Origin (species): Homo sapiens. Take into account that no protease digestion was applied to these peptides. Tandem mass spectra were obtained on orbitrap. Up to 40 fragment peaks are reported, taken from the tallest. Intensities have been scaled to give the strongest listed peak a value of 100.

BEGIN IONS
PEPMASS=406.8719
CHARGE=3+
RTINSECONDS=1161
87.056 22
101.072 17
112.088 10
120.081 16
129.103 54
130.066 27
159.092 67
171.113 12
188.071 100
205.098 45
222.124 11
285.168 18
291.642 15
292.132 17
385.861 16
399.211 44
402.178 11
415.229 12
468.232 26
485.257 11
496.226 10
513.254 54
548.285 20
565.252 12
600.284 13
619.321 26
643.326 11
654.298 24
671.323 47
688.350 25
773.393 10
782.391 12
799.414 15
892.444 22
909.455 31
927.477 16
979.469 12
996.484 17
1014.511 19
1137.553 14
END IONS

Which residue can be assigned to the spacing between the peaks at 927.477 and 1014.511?
The interval measures 87.034 and matches serine (S), residue mass 87.032.

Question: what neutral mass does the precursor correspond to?
Using (m/z − 1.00728) × 3, the mass is 1217.594 Da.

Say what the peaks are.
y1 +W 205.098, y2 +S 292.132, y4 +KQ 548.285, y5 +A 619.321, b2 +RQ 285.168, b3 +N 399.211, b4 +N 513.254, b5 +S 600.284, b6 +A 671.323, b7 +K 799.414, b8 +Q 927.477, b9 +S 1014.511, y3-18 402.178, b4-17 496.226, b5-18^2 291.642, b6-17 654.298, b7-17 782.391, a4 485.257, a6 643.326, internal-SAKQ 415.229, imm N 87.056, imm Q 101.072, imm R-17 112.088, imm W 159.092

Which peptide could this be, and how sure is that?
RQNNSAKQSW, near certain, 99%

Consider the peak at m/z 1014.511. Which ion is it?
It is b9 at m/z 1014.511: the first 9 residues (RQNNSAKQS), charge 1+.

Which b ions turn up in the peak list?
b2, b3, b4, b5, b6, b7, b8 and b9.

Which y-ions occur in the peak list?
y1, y2, y4 and y5.

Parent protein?
Phosphatidylinositol 4-kinase beta (PI4KB, Q9UBF8), residues 120 to 129.